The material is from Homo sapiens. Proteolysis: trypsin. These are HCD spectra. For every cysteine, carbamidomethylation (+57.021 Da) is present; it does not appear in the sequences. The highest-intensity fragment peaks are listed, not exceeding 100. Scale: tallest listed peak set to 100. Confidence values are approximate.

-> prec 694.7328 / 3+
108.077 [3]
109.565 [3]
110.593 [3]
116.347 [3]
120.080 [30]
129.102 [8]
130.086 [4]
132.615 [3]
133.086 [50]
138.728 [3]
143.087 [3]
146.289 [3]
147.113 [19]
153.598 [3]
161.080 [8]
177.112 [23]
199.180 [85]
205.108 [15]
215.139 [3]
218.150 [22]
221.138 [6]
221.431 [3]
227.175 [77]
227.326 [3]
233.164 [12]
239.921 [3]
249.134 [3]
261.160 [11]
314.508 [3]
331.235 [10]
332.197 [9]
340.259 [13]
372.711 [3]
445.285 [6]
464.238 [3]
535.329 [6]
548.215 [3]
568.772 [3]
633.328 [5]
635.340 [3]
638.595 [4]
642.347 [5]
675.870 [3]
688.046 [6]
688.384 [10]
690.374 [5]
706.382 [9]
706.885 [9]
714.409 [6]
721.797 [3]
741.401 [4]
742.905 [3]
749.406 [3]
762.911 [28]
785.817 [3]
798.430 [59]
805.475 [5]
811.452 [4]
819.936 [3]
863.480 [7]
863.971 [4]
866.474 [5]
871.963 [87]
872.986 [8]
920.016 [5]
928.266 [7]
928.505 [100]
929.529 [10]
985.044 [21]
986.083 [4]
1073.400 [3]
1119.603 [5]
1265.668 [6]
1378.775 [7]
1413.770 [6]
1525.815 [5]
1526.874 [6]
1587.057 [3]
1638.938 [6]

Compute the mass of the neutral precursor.
(m/z − 1.00728) × 3 = 2081.177 Da.

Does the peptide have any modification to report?
No modification to report.

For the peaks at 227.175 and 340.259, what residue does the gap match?
The gap equals 113.084 and corresponds to leucine or isoleucine (L/I), which has a residue mass of 113.084.

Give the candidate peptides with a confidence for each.
LLLFAIQRTTNFEGFLAK [0.99]

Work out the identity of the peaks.
928.505 = y16 2+, 871.963 = y15 2+, 199.180 = a2, 227.175 = b2, 798.430 = y14 2+, 120.080 = Imm-F, 762.911 = y13 2+, 218.150 = y2, 985.044 = y17 2+, 147.113 = y1, 340.259 = b3, 233.164 = int LF-CO, 261.160 = int LF, 331.235 = y3, 332.197 = int LFA, 129.102 = y1-H2O, 1265.668 = y11-H2O, 535.329 = y5, 130.086 = y1-NH3